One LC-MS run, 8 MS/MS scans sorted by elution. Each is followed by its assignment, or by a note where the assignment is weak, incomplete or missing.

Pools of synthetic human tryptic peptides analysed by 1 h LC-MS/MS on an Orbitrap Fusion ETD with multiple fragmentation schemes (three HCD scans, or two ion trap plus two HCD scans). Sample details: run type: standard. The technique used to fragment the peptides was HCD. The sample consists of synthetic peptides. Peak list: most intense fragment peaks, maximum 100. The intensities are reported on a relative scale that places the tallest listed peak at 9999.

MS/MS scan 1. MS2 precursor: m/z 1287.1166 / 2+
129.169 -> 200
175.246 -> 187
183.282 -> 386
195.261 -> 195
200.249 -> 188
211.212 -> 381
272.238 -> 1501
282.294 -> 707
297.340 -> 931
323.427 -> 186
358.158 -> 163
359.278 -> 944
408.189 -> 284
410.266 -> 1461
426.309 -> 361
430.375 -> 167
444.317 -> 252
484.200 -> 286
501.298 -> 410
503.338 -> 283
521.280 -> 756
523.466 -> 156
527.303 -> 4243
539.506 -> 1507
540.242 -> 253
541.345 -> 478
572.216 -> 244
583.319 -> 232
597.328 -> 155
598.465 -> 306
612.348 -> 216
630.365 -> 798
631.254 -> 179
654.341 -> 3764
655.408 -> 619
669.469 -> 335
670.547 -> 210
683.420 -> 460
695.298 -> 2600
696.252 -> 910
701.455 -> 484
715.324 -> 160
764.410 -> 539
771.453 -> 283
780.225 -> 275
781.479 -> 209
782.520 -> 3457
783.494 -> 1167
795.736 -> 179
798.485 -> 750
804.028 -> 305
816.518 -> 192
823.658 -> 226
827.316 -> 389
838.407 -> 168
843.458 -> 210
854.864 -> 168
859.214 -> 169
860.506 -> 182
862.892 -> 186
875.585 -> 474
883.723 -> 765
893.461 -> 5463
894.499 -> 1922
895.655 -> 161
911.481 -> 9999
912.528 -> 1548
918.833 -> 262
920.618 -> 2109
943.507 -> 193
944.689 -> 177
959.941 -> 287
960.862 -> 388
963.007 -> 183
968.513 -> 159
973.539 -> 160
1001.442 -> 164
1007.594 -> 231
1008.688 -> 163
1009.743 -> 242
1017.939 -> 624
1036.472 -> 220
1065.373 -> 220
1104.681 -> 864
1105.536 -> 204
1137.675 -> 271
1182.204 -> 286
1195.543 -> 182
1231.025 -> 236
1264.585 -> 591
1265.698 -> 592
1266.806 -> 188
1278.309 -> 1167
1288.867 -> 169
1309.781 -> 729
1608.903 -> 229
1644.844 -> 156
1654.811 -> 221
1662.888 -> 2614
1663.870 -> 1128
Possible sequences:
#1 LPAKEDKEPGEDC(cam)PSPQPAPASPR (prob. 60%)
Peak identities: y5 = 527.30, y12 = 1264.59, b6 = 654.34, b8 = 911.48, b8-H2O = 893.46

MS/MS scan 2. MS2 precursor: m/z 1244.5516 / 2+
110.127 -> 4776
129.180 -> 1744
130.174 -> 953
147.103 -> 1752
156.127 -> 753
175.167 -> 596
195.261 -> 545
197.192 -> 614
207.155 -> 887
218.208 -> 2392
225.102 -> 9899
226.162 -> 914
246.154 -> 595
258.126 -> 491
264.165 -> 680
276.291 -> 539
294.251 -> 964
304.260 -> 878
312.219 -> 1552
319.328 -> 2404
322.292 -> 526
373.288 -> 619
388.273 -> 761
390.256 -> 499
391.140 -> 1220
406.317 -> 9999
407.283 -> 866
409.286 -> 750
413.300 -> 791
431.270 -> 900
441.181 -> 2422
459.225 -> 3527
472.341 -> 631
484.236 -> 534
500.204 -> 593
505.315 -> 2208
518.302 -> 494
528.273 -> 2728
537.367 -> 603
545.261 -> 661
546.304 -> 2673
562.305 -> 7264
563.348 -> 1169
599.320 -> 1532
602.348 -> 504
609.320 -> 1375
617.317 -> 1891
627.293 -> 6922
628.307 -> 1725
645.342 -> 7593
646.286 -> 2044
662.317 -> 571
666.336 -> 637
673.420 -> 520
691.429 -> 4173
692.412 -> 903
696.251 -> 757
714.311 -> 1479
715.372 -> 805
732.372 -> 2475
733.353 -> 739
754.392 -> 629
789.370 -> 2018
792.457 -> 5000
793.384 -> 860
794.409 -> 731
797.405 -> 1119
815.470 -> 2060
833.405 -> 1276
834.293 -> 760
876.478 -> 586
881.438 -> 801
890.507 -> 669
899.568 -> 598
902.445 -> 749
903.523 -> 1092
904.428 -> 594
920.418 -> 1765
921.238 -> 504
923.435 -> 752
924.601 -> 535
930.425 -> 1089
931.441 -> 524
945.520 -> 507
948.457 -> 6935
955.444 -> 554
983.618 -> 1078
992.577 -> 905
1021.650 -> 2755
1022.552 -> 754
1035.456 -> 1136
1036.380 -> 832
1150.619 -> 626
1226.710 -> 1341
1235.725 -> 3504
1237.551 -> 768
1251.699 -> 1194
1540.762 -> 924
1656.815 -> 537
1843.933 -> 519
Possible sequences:
#1 HSSFSVSTDSSDTETQTEGVSTAK (prob. 60%)
Peak identities: b2 = 225.10, b10 = 1035.46, y9-H2O = 902.45, b4-H2O = 441.18, b6-H2O = 627.29, b7-H2O = 714.31

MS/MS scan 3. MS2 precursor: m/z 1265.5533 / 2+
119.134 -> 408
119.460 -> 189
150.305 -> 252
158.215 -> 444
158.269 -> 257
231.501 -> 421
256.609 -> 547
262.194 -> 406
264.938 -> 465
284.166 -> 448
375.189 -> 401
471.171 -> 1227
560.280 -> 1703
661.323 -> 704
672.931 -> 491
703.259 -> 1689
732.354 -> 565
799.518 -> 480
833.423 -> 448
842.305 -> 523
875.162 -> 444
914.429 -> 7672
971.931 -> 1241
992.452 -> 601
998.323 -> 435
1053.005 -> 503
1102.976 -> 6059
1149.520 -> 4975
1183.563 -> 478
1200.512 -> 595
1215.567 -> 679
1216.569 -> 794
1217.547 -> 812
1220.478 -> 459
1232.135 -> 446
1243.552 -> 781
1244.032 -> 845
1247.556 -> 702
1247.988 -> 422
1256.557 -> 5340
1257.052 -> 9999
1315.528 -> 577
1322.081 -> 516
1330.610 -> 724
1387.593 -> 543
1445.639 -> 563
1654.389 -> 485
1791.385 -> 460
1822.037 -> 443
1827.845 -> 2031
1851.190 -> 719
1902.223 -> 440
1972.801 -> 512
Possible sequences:
#1 TMPEEDPATLDDHSGTTATPSNSR (prob. 90%)
Mods: none
Backbone bonds with an ion: 10 of 23
Residues the ladder does not order: T1-M2, P3-E5, P7-L10, H13-T16, P20-R24
Peak identities: y5 = 560.28, y6 = 661.32, y7 = 732.35, y8 = 833.42, y12 = 1215.57, y13 = 1330.61, y14 = 1445.64, y18 = 1827.85, y18²⁺ = 914.43, y19²⁺ = 971.93, y22²⁺ = 1149.52, b6 = 703.26, b11 = 1200.51, b12 = 1315.53, p-H2O²⁺ = 1256.56, p-NH3²⁺ = 1257.05, int. TTAT = 375.19, int. PEED = 471.17, y12 iso1 = 1216.57

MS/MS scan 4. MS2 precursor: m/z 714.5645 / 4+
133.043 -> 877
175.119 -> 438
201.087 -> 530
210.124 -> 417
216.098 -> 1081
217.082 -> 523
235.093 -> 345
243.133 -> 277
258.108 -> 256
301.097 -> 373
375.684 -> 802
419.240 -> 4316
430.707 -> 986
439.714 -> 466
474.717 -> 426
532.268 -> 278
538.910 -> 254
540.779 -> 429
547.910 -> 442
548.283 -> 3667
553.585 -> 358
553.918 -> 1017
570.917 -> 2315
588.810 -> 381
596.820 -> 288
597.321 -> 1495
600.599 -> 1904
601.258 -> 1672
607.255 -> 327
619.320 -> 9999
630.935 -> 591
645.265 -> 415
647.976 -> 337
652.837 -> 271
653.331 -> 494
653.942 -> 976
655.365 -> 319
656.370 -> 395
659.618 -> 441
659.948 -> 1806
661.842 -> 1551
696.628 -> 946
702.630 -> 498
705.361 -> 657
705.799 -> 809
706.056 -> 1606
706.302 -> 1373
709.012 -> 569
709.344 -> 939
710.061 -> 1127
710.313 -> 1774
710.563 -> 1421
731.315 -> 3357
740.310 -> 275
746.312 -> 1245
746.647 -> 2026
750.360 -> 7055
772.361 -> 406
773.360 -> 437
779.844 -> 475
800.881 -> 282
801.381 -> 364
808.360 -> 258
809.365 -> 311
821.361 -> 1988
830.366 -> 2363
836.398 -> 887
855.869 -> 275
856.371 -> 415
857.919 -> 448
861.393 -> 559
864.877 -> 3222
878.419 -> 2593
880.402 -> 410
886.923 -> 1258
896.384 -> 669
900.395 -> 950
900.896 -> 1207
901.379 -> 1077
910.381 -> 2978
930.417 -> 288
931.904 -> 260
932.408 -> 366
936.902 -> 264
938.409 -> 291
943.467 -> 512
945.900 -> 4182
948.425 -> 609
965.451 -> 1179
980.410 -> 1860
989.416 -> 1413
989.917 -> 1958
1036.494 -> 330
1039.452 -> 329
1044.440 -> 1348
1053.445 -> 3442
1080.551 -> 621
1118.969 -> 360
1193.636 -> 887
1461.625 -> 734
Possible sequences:
#1 DSNIHELEHEQEPTC(cam)ASQMAEPFR (prob. 99%)
Mods: carbamidomethylation on C15
Backbone bonds with an ion: 11 of 23
Residues the ladder does not order: D1-E12, P22-F23
Peak identities: y1 = 175.12, y3 = 419.24, y3²⁺ = 210.12, y4 = 548.28, y5 = 619.32, y6 = 750.36, y6²⁺ = 375.68, y7 = 878.42, y7²⁺ = 439.71, y8 = 965.45, y9 = 1036.49, b12 = 1461.63, b12²⁺ = 731.32, b13²⁺ = 779.84, b14²⁺ = 830.37, b14³⁺ = 553.92, b15²⁺ = 910.38, b15³⁺ = 607.26, b16²⁺ = 945.90, b16³⁺ = 630.94, b17²⁺ = 989.42, b17³⁺ = 659.95, b18²⁺ = 1053.45, b18³⁺ = 702.63, b19²⁺ = 1118.97, b19³⁺ = 746.31, y7-NH3 = 861.39, y7-H2O²⁺ = 430.71, y8-NH3 = 948.43, y8-NH3²⁺ = 474.72, b14-H2O²⁺ = 821.36, b15-H2O²⁺ = 901.38, b16-H2O²⁺ = 936.90, b17-H2O²⁺ = 980.41, b18-H2O²⁺ = 1044.44, p-H2O⁴⁺ = 710.06, p-NH3⁴⁺ = 710.31, int. AE = 201.09, int. SQ = 216.10, int. EL = 243.13, int. EQ = 258.11, int. PTC(cam)ASQ = 645.27, immonium C(cam) = 133.04, p-NH3⁴⁺ iso1 = 710.56, b19³⁺ iso1 = 746.65, b17²⁺ iso1 = 989.92

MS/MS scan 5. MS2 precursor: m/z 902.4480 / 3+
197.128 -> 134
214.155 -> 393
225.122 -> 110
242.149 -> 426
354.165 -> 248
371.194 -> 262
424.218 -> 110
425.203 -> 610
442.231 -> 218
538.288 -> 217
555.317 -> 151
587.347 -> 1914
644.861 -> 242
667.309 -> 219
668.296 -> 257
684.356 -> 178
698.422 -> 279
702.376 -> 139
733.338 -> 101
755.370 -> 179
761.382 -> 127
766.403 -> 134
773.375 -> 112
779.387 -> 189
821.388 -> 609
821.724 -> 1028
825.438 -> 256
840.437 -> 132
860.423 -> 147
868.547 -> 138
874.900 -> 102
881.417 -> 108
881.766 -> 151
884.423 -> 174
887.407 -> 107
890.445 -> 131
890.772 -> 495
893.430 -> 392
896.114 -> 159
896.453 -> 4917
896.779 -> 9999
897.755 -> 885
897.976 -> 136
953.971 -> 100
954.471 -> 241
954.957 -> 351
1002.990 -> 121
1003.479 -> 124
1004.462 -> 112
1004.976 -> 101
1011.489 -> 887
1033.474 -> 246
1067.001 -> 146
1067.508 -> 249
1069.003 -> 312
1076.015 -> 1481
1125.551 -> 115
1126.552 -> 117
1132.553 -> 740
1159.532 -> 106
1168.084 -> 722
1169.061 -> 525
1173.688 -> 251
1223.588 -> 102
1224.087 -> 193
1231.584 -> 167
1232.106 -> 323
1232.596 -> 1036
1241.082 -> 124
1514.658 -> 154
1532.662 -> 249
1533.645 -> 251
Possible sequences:
#1 QLEALENDNFQDDPHAGLPQLGKR (prob. 99%)
Mods: none
Backbone bonds with an ion: 12 of 23
Residues the ladder does not order: Q1-L2, D8-F10, P14-A16, G17-L18, P19-R24
Peak identities: y6 = 698.42, y8 = 868.55, y11 = 1173.69, y11²⁺ = 587.35, y12²⁺ = 644.86, y13²⁺ = 702.38, y14²⁺ = 766.40, y17²⁺ = 954.47, y18²⁺ = 1011.49, y19²⁺ = 1076.02, y20²⁺ = 1132.55, y21²⁺ = 1168.08, y22²⁺ = 1232.60, b2 = 242.15, b3 = 371.19, b4 = 442.23, b5 = 555.32, b6 = 684.36, b13 = 1532.66, b18²⁺ = 1004.46, y18-NH3²⁺ = 1002.99, y19-H2O²⁺ = 1067.00, y19-NH3²⁺ = 1067.51, y22-H2O²⁺ = 1223.59, y22-NH3²⁺ = 1224.09, b2-NH3 = 225.12, b3-NH3 = 354.17, b4-H2O = 424.22, b4-NH3 = 425.20, b5-NH3 = 538.29, b13-H2O = 1514.66, a2 = 214.16, p-H2O³⁺ = 896.45, p-NH3³⁺ = 896.78

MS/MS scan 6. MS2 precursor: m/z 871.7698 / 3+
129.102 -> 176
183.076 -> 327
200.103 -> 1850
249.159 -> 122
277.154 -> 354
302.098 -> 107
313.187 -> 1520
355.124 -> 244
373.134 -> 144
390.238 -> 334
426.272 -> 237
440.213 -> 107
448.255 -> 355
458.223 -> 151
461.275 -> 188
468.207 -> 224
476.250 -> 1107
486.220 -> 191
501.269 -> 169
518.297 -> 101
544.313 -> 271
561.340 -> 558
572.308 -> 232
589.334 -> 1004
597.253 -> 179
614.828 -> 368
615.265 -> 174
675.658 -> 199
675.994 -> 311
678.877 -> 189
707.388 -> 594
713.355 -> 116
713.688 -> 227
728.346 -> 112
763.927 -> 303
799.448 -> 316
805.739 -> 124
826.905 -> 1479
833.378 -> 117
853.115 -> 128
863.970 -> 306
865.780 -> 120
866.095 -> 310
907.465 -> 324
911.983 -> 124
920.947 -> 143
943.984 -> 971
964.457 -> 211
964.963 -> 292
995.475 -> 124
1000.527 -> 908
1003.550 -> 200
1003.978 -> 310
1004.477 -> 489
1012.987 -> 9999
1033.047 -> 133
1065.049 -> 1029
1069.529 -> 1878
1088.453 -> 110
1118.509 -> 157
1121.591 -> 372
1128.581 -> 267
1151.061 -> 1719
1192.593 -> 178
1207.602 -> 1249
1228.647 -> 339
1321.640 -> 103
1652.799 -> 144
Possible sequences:
#1 AQLYLPSTSPPHEGLDGFAQELSR (prob. 90%)
Mods: none
Backbone bonds with an ion: 10 of 23
Residues the ladder does not order: A1-Q2, T8-S9, P10-H12, G14-D16, G17-R24
Peak identities: y8 = 907.47, y11 = 1192.59, y12 = 1321.64, y15 = 1652.80, y15²⁺ = 826.91, y17²⁺ = 920.95, y18²⁺ = 964.46, y19²⁺ = 1012.99, y20²⁺ = 1069.53, y21²⁺ = 1151.06, y22²⁺ = 1207.60, b2 = 200.10, b3 = 313.19, b4 = 476.25, b5 = 589.33, y9-H2O = 1004.48, y19-H2O²⁺ = 1003.98, b2-NH3 = 183.08, b5-NH3 = 572.31, a4 = 448.26, a5 = 561.34, p-NH3³⁺ = 866.10, int. LY-CO = 249.16, int. LY = 277.15, int. LYL = 390.24, int. QELS = 458.22, int. QLYL = 518.30, y18²⁺ iso1 = 964.96

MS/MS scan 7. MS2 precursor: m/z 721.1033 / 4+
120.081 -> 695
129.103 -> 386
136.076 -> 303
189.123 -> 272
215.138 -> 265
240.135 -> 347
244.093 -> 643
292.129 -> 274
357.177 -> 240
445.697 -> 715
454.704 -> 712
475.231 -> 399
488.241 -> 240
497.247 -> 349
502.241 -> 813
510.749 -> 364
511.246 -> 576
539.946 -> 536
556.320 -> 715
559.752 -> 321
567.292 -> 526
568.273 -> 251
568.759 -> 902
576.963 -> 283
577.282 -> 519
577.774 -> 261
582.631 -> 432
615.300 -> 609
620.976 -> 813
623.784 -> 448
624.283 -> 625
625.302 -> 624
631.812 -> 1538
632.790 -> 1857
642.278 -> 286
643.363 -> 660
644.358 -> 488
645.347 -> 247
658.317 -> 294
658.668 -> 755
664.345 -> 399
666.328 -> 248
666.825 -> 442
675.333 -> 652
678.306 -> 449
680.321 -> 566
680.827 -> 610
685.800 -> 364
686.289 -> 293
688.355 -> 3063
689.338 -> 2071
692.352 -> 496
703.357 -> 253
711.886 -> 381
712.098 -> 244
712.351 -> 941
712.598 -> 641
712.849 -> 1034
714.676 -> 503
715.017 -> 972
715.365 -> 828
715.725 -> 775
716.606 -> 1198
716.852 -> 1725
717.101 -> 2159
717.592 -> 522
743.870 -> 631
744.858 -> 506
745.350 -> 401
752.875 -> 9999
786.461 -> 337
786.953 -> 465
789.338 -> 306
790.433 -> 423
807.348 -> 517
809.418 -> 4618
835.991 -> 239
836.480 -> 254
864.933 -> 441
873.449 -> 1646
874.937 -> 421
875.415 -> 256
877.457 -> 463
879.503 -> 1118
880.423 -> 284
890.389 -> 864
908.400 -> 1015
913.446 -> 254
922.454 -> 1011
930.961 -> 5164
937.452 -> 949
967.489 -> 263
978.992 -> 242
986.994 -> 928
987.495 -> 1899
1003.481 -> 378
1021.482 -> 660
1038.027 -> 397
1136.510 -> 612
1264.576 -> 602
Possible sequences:
#1 EKEYQETIDQIELELATAKNDMNR (prob. 99%)
Mods: none
Backbone bonds with an ion: 13 of 23
Residues the ladder does not order: E1-K2, E3-Q5, T17-R24
Peak identities: y8²⁺ = 475.23, y9²⁺ = 510.75, y10²⁺ = 567.29, y11²⁺ = 631.81, y12²⁺ = 688.36, y13²⁺ = 752.88, y14²⁺ = 809.42, y14³⁺ = 539.95, y15²⁺ = 873.45, y15³⁺ = 582.63, y16²⁺ = 930.96, y16³⁺ = 620.98, y17²⁺ = 987.50, y17³⁺ = 658.67, y18²⁺ = 1038.03, y18³⁺ = 692.35, y22³⁺ = 875.42, b5 = 678.31, b6 = 807.35, b7 = 908.40, b7²⁺ = 454.70, b8 = 1021.48, b8²⁺ = 511.25, b9 = 1136.51, b9²⁺ = 568.76, b10 = 1264.58, b10²⁺ = 632.79, b11²⁺ = 689.34, y13-H2O²⁺ = 743.87, y15-NH3²⁺ = 864.93, y17-NH3²⁺ = 978.99, b2-H2O = 240.14, b6-H2O = 789.34, b7-H2O = 890.39, b7-H2O²⁺ = 445.70, b8-H2O = 1003.48, b8-H2O²⁺ = 502.24, b9-H2O²⁺ = 559.75, b10-H2O²⁺ = 623.78, b10-NH3²⁺ = 624.28, b11-H2O²⁺ = 680.32, b15-H2O²⁺ = 922.45, p-H2O⁴⁺ = 716.61, p-NH3⁴⁺ = 716.85, int. TI = 215.14, int. DQ = 244.09, int. YQ = 292.13, int. IDQ = 357.18, immonium Y = 136.08, b11-H2O²⁺ iso1 = 680.83, p-NH3⁴⁺ iso1 = 717.10

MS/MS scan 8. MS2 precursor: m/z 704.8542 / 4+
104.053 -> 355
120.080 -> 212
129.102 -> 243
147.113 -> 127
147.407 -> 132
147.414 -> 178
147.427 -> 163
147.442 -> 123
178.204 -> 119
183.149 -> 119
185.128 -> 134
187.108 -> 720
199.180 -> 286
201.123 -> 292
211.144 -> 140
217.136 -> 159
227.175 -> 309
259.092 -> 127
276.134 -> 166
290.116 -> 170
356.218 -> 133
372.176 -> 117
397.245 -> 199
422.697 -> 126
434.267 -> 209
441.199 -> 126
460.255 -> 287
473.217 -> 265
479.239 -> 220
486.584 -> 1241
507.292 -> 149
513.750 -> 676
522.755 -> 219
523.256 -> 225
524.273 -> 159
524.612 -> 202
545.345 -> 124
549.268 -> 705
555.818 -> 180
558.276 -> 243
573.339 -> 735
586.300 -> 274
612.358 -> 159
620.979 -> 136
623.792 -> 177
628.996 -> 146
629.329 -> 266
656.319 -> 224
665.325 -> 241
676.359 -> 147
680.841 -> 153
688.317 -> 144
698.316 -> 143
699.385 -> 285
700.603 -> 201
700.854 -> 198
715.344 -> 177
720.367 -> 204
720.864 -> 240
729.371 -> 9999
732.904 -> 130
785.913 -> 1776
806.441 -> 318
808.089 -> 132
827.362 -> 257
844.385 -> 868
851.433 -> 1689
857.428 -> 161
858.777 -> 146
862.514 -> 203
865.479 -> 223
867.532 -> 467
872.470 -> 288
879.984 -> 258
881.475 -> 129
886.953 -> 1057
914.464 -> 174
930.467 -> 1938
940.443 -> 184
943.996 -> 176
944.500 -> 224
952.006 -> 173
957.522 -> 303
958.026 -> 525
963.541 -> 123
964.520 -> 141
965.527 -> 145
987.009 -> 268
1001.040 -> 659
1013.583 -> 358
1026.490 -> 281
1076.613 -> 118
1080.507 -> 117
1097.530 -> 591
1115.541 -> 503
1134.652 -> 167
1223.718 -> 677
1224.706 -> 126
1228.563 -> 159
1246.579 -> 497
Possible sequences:
#1 MNNLIEELSAMIPQC(cam)NPMARKLDK (prob. 90%)
Mods: carbamidomethylation on C15
Backbone bonds with an ion: 11 of 23
Residues the ladder does not order: M1-L4, Q14-D23
Peak identities: y1 = 147.11, y11²⁺ = 680.84, y12²⁺ = 729.37, y12³⁺ = 486.58, y13²⁺ = 785.91, y13³⁺ = 524.27, y14²⁺ = 851.43, y15²⁺ = 886.95, y16²⁺ = 930.47, y17²⁺ = 987.01, b4 = 473.22, b5 = 586.30, b6 = 715.34, b7 = 844.39, b10 = 1115.54, b11 = 1246.58, y1-H2O = 129.10, y12-H2O²⁺ = 720.37, y12-NH3²⁺ = 720.86, b6-NH3 = 698.32, b7-NH3 = 827.36, b8-NH3 = 940.44, b9-H2O = 1026.49, b10-H2O = 1097.53, b11-H2O = 1228.56, p-NH3⁴⁺ = 700.60, int. IP-CO = 183.15, int. LI-CO = 199.18, int. LS = 201.12, int. IP = 211.14, int. LI = 227.18, int. EE = 259.09, int. SAM = 290.12, int. LIE = 356.22, int. IEE = 372.18, immonium M = 104.05, y13³⁺ iso1 = 524.61, p-NH3⁴⁺ iso1 = 700.85